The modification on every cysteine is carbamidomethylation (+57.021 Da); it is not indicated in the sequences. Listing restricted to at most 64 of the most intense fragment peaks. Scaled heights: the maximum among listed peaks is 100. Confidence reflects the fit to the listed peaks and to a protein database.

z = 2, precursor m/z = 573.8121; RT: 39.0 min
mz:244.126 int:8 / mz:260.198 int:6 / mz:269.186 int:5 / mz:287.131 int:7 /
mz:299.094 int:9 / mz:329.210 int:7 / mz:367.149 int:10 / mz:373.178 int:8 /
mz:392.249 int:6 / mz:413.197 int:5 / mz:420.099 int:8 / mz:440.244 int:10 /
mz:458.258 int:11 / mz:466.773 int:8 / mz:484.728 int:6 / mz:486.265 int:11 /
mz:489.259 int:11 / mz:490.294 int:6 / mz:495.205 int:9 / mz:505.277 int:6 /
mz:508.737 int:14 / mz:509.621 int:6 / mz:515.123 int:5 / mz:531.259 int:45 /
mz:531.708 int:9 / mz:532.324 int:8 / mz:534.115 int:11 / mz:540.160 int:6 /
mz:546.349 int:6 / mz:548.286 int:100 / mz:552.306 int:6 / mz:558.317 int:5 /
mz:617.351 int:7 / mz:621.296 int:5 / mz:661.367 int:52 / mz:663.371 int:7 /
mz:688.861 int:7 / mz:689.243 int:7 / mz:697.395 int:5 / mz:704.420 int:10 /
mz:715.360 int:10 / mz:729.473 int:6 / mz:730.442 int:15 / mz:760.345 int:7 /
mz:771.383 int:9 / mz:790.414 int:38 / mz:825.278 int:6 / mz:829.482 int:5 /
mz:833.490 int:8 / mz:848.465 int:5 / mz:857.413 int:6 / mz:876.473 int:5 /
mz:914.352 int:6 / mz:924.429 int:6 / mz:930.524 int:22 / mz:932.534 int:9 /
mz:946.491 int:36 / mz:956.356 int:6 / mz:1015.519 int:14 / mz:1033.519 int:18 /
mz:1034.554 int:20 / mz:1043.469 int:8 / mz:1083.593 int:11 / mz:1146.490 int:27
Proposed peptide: ISGVEIPFER
P(correct): 0.85
Competing matches: something unlisted, 0.15
Chemical formula: C52H83N13O16
Theoretical neutral mass: 1145.6081 Da
Precursor mass error: +1.4 ppm
Order not shown by the fragments: G3-V4, P7-R10
Peak assignments:
mz,ion
287.131,y2-NH3
486.265,b5
531.259,y4-NH3
548.286,y4
661.367,y5
790.414,y6
946.491,y8
1015.519,y9-H2O
1033.519,y9

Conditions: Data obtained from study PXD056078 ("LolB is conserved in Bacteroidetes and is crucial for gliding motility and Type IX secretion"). Sample origin: Flavobacterium johnsoniae. Proteins were subjected to digestion with trypsin. Spectra were acquired on timsTOF Pro.